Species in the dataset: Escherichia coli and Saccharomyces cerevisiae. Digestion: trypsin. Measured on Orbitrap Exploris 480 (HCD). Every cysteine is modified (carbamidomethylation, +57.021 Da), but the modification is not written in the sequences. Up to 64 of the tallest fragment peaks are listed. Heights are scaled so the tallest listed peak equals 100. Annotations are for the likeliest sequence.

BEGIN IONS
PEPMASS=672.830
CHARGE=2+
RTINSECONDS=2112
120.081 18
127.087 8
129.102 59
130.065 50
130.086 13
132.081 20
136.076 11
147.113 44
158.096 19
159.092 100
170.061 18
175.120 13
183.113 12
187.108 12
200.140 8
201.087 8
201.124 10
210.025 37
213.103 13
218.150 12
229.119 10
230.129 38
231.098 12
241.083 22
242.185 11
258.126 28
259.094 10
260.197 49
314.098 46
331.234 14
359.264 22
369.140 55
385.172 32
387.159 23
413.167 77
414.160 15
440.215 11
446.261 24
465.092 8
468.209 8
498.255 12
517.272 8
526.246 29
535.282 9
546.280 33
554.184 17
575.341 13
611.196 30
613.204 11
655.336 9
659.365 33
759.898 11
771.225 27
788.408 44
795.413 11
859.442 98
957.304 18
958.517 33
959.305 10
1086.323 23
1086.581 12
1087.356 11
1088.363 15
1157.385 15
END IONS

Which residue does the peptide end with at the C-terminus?
Arginine [R].

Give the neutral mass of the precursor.
1343.645 Da = 2 × (m/z − 1.00728).

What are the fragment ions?
175.12: y1+ +R, 546.28: y4+ +WNA, 659.37: y5+ +I, 788.41: y6+ +E, 859.44: y7+ +A, 958.52: y8+ +V, 1086.58: y9+ +Q, 259.09: b2+ +EE, 535.28: y9-NH3++, 241.08: b2-H2O+, 369.14: b3-H2O+, 468.21: b4-H2O+, 231.10: a2+, 159.09: imm. W

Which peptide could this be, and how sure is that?
EEQVAEIWNAR 0.99

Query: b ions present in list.
b2.

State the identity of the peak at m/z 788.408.
At m/z 788.408 the ion is y6+, which denotes the last 6 residues (EIWNAR), charge 1+.

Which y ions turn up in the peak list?
y1, y4, y5, y6, y7, y8 and y9.

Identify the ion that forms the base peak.
The m/z 159.092 peak is imm. W, meaning the immonium ion of tryptophan.